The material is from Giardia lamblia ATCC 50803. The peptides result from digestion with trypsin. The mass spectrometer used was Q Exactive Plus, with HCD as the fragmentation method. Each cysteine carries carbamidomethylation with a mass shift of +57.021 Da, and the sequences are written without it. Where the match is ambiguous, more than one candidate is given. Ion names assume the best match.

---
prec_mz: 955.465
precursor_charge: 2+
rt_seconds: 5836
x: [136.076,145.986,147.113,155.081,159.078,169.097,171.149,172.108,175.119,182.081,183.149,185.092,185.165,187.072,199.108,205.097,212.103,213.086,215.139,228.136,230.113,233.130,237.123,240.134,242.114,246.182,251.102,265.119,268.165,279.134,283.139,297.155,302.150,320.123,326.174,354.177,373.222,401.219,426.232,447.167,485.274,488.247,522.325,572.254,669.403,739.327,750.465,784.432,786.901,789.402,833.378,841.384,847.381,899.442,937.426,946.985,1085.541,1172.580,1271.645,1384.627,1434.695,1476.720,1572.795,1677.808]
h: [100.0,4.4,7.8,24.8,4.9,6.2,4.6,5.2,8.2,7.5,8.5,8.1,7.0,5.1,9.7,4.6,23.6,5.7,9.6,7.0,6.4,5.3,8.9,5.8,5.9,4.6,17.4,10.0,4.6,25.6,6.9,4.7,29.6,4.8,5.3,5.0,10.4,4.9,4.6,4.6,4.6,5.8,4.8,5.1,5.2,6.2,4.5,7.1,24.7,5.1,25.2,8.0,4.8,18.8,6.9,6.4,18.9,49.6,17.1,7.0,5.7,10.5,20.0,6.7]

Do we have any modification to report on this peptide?
None.

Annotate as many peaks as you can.
147.113: y1 +K
246.182: y2 +V
522.325: y4 +YI
669.403: y5 +F
784.432: y6 +D
899.442: y7 +D
1085.541: y9 +SV
1172.580: y10 +S
1271.645: y11 +V
1572.795: y14 +PGF
786.901: y14(2+)
320.123: b3-18
302.150: int. PGF
401.219: int. PGFV
488.247: int. PGFVS
136.076: imm(Y)

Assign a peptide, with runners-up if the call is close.
SSYPGFVSSVDDFYIVK 0.98

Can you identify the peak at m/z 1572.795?
m/z 1572.795 = y14; the last 14 residues (PGFVSSVDDFYIVK), charge 1+.